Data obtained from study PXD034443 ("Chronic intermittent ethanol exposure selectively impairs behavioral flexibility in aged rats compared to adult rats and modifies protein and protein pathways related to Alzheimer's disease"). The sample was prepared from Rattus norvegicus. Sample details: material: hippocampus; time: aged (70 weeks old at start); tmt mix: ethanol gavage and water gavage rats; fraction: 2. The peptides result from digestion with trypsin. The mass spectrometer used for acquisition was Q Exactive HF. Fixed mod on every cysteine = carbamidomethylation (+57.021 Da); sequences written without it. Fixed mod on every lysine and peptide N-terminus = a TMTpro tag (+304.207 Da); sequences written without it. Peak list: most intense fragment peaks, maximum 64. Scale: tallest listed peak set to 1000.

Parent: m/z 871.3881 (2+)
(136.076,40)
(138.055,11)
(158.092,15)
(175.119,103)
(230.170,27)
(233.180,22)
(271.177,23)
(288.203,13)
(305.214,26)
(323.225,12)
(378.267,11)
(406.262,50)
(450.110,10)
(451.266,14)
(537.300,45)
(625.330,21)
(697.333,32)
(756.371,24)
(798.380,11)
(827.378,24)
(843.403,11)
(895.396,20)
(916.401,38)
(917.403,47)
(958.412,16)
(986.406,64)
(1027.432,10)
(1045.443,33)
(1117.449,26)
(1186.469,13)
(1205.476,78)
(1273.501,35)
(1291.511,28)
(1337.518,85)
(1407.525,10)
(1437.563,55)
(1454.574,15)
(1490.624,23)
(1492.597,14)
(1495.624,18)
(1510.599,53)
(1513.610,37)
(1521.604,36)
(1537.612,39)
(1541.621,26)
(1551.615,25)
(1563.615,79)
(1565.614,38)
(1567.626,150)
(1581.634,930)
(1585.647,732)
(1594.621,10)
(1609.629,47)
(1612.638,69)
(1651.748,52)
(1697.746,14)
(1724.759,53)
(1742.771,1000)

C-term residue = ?
Residue: arginine (R).

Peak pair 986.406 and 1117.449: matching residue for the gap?
The spacing of 131.043 matches methionine (M), whose residue mass is 131.040.

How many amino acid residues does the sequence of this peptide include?
It has 11 residues.

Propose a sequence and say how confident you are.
{"TMCECMSSYLR": "99%"}

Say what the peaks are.
Y immonium: 136.08
y1-NH3: 158.09
y1: 175.12
y2-NH3: 271.18
y2: 288.20
cleaved tag: 305.21
a1: 378.27
b1: 406.26
y3: 451.27
b2: 537.30
y5: 625.33
b3: 697.33
y6: 756.37
y7: 916.40
a5: 958.41
b5: 986.41
y8-H2O: 1027.43
y8: 1045.44
b6: 1117.45
b7-H2O: 1186.47
y9: 1205.48
b8-H2O: 1273.50
b8: 1291.51
b9: 1454.57

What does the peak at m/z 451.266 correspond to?
That peak, m/z 451.266, is y3: the last 3 residues (YLR), charge 1+.

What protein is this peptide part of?
Cullin-3 (Cul3, B5DF89), residues 312 to 322.